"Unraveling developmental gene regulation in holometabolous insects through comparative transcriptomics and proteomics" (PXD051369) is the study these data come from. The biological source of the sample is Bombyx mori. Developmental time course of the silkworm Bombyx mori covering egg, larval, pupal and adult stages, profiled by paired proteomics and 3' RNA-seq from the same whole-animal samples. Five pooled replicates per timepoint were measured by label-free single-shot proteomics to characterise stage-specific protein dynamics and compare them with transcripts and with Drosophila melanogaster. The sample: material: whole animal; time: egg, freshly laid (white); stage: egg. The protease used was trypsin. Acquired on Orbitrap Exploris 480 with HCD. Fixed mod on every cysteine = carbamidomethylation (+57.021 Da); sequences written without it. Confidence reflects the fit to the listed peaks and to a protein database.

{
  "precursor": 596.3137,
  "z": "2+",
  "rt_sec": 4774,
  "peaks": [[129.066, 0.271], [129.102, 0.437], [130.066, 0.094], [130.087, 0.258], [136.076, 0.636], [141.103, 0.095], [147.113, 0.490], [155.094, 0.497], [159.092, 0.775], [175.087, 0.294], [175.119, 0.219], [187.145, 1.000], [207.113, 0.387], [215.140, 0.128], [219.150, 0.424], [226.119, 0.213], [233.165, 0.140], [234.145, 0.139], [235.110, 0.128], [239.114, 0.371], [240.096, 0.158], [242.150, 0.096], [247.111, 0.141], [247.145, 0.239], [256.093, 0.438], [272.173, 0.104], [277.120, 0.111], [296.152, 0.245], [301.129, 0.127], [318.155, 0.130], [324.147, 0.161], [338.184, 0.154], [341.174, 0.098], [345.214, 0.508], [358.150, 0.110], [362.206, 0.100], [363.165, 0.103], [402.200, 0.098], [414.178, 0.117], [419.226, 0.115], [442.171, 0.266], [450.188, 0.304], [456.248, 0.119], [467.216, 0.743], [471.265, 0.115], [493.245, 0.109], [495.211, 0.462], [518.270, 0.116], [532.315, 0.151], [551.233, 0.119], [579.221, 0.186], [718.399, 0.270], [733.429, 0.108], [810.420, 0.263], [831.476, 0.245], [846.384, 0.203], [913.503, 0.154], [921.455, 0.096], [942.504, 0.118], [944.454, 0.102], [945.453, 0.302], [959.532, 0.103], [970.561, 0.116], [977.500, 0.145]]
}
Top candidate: VGPQGFLMGASK
Estimated probability: 90%
Calculated mass: 1190.6118 Da | Intensity explained: 13% | Organism: Bombyx mori | Precursor neutral mass: 1190.613 Da
Annotation:
147.113 → y1
234.145 → y2
362.206 → y4
493.245 → y5
810.420 → y8
518.270 → y10²⁺
130.087 → y1-NH3
921.455 → y9-NH3
129.102 → a2